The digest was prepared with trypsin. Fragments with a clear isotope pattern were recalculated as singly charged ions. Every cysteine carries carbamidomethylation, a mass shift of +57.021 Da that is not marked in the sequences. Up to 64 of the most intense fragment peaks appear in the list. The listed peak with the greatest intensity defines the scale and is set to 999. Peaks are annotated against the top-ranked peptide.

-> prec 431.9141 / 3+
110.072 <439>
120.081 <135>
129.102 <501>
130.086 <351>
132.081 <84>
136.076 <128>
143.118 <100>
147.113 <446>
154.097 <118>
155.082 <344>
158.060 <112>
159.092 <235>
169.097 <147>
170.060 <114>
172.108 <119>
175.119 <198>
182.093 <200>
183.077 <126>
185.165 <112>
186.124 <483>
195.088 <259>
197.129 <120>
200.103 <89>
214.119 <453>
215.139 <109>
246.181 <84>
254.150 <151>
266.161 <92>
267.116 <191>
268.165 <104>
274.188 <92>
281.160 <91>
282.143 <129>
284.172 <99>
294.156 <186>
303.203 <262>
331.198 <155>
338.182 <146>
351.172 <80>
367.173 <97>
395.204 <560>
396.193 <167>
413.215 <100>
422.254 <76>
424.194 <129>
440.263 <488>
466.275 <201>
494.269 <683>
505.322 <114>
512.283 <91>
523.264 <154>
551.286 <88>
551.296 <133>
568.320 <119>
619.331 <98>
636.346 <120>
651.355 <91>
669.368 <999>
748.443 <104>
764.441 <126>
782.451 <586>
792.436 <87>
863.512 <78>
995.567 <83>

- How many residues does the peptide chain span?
  Residue count: 12.

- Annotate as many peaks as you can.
  y1 (147.113), y2 (246.181), y3 (303.203), y4 (440.263), y5 (568.320), y6 (669.368), y7 (782.451), y9 (995.567), b2 (200.103), b4 (413.215), b5 (512.283), y1-H2O (129.102), y1-NH3 (130.086), y4-H2O (422.254), y5-NH3 (551.296), y6-H2O (651.355), y7-H2O (764.441), y8-H2O (863.512), b2-H2O (182.093), b2-NH3 (183.077), b3-H2O (281.160), b3-NH3 (282.143), b4-H2O (395.204), b4-NH3 (396.193), b5-H2O (494.269), a2 (172.108), internal-VN-CO (186.124), internal-HG (195.088), internal-LT-H2O (197.129), internal-VN (214.119), internal-LT (215.139), internal-HGV (294.156), internal-TQH (367.173), internal-TQHG (424.194), imm(H) (110.072)

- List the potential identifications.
  QAVNVLTQHGVK
Chance of being right: 0.99

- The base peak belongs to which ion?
  What appears at m/z 669.368 is y6, namely the last 6 residues (TQHGVK), charge 1+.